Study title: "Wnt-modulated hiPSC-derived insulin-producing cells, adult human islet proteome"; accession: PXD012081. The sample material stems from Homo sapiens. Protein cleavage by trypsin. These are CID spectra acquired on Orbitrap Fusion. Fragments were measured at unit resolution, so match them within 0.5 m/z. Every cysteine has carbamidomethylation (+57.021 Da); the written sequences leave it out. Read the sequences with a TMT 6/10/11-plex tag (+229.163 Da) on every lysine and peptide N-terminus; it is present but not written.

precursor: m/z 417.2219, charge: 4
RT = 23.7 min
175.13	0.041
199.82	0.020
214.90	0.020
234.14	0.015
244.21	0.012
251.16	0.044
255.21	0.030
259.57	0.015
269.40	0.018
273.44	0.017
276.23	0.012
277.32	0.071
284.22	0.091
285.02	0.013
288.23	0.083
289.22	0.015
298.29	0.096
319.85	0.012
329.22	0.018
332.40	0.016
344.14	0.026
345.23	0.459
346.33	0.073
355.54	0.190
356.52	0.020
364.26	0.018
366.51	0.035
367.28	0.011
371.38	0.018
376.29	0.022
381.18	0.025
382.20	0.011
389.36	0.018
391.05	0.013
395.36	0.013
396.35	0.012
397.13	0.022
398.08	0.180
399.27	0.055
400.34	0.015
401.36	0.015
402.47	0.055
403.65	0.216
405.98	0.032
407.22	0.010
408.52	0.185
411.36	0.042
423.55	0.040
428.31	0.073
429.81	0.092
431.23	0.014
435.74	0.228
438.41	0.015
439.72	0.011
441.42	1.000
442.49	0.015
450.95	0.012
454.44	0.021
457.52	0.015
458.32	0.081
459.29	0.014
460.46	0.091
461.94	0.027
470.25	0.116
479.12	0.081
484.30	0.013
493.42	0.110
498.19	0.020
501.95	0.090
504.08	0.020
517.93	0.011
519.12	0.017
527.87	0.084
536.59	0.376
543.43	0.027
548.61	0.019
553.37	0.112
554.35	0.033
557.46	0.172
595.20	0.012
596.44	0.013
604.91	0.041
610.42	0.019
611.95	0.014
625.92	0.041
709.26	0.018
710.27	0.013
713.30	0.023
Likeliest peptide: DLHDQFQHQLR
ID confidence: 0.99
Other candidates: none in contention
Chemical formula: C70[13C]4H113N22[15N]O21
Mass error: -0.1 ppm
Neutral mass: 1664.858 Da
Peak assignments: 175.13 y1 | 288.23 y2 | 298.29 b3++ | 345.23 b1 | 403.65 y9+++ | 441.42 y10+++ | 458.32 b2 | 459.29 b2 iso1 | 460.46 b9+++ | 479.12 y7++ | 493.42 b6++ | 536.59 y8++ | 553.37 y4 | 554.35 y4 iso1 | 557.46 b7++ | 604.91 y9++ | 625.92 b8++